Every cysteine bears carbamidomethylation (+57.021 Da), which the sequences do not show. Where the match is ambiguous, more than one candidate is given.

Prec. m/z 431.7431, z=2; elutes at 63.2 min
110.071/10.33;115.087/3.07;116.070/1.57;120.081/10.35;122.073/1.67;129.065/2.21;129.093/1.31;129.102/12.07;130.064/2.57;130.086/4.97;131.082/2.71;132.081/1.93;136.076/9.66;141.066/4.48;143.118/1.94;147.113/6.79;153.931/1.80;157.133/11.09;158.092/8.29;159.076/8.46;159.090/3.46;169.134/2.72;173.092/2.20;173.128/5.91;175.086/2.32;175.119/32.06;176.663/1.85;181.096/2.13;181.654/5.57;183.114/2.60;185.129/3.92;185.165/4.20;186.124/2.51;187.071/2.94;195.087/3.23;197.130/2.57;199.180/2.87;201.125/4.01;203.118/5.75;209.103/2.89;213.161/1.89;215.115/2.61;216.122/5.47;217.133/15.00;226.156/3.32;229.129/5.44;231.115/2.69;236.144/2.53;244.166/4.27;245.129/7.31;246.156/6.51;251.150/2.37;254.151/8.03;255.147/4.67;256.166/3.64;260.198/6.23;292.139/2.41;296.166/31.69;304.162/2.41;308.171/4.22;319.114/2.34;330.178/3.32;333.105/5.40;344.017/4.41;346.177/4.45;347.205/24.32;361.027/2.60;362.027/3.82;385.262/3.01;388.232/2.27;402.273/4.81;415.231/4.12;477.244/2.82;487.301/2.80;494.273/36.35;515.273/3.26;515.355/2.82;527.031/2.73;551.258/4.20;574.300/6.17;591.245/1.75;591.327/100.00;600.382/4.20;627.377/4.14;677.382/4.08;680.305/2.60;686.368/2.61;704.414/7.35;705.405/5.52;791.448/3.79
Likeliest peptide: ASLPFTAR, probability 99%
Modified residues: none
Molecular formula: C39H63N11O11
Intensity explained: 59%
Bonds covered: 7 of 7
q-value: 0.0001
Source protein: Probable diacyglycerol O-acyltransferase Tgs4 (tgs4, P9WKC3)
Location: 226-233
Organism: Mycobacterium tuberculosis
Precursor neutral mass: 861.472 Da
Order taken from the database: none
Interpreted peaks:
mz,ion
120.081,immonium F
131.082,a2
141.066,b2-H2O
158.092,y1-NH3
159.076,b2
173.092,TA internal
173.128,SL-CO internal
175.119,y1
183.114,SL-H2O internal
201.125,SL internal
217.133,PF-CO internal
229.129,y2-NH3
244.166,a3
245.129,PF internal
246.156,y2
254.151,b3-H2O
296.166,y5(2+)
330.178,y3-NH3
346.177,PFT internal
347.205,y3
477.244,y4-NH3
494.273,y4
574.300,y5-NH3
591.327,y5
704.414,y6
791.448,y7
Apparently also in the isolation window: GPHTSAEVIAALK, charge 3, m/z 431.91; its peaks: y1 147.113, y2 260.198, b3 292.139, y4 402.273, y5 515.355, b6 551.258, b7 680.305

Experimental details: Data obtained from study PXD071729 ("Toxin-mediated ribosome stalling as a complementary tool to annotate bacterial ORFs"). The sample was sourced from Mycobacterium tuberculosis H37Rv. The proteins were cleaved with trypsin. MS instrument: Orbitrap Eclipse.